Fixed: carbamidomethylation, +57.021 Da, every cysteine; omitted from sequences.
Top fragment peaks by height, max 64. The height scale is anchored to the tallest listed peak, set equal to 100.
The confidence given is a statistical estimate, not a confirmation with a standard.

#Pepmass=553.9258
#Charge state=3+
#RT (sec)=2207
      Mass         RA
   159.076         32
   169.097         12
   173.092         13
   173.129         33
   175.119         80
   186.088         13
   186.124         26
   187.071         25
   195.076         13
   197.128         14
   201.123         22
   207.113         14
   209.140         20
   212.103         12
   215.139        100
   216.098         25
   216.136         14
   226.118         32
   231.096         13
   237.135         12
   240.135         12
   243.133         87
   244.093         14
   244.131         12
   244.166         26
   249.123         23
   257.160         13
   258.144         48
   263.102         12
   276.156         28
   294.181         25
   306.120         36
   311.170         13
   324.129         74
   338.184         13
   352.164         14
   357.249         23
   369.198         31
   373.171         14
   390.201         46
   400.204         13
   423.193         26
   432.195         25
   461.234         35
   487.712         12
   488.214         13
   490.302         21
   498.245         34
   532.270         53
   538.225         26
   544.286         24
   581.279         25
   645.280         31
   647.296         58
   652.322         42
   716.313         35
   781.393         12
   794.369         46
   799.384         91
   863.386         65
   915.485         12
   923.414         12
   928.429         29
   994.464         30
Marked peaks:
y2: 276.156
y3: 390.201
y4: 461.234
y5: 532.270
y6: 647.296
y7: 794.369
y8: 923.414
y9: 994.464
b2: 187.071
b3: 324.129
b4: 423.193
b4++: 212.103
b5: 538.225
y2-H2O: 258.144
y3-NH3: 373.171
b3-H2O: 306.120
a2: 159.076
int(HVD): 352.164
Best match: GEHVDKAEFDAANEK
ID confidence: very high, 99%
Alternatives: n/a
Modified residues: none; Chemical formula: C70H106N20O27; Calculated monoisotopic mass: 1658.7536 Da; Precursor mass error: +1.2 ppm; Intensity explained: 33%; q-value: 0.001

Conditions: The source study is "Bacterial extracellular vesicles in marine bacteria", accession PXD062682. Survey of bacterial extracellular vesicles (BEVs) in surface waters along a South Pacific Ocean transect, comparing BEV protein cargo with the cellular metaproteome across oceanic provinces (upwelling, transition, gyre, western region). Sample details: organism: marine metagenome; setting: surface seawater, about 6 m depth, South Pacific Ocean. Protease for the digest: trypsin. Setup: Q Exactive HF, HCD.